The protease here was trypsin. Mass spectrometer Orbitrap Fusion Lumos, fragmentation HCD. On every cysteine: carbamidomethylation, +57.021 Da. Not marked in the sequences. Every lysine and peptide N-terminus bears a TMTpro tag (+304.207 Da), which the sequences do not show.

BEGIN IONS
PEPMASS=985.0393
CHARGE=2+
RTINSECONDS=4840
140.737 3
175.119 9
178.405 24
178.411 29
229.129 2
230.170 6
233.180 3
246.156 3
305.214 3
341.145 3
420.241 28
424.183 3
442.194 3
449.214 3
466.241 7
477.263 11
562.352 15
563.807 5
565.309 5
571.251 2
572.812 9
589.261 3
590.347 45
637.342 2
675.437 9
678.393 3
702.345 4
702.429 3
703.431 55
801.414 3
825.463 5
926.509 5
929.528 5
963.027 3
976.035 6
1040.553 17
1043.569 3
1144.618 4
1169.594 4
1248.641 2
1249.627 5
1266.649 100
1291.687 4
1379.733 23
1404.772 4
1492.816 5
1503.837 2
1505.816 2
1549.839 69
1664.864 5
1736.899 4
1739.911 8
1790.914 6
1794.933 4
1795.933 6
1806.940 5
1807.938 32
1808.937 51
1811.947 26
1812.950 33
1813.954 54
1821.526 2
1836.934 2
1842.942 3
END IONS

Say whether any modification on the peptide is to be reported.
No, none.

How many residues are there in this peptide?
It has 15 residues.

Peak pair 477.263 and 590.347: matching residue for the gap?
The gap equals 113.084 and corresponds to leucine or isoleucine (L/I), which has a residue mass of 113.084.

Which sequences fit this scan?
#1 DGLLPENTFIVGYAR | 0.99

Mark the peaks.
- 175.119: y1
- 229.129: y2-NH3
- 246.156: y2
- 305.214: whole tag
- 341.145: internal PEN
- 420.241: b1
- 442.194: internal PENT
- 449.214: y4-NH3
- 466.241: y4
- 477.263: b2
- 562.352: a3
- 565.309: y5
- 589.261: internal PENTF
- 590.347: b3
- 675.437: a4
- 678.393: y6
- 702.345: internal PENTFI
- 703.431: b4
- 825.463: y7
- 926.509: y8
- 929.528: b6
- 976.035: precursor-H2O 2+
- 1040.553: y9
- 1043.569: b7
- 1144.618: b8
- 1169.594: y10
- 1248.641: y11-H2O
- 1249.627: y11-NH3
- 1266.649: y11
- 1291.687: b9
- 1379.733: y12
- 1404.772: b10
- 1492.816: y13
- 1503.837: b11
- 1549.839: y14

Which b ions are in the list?
b1, b2, b3, b4, b6, b7, b8, b9, b10 and b11.

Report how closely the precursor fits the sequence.
The calculated value is m/z 985.0393, and the resulting error is 0.0 ppm.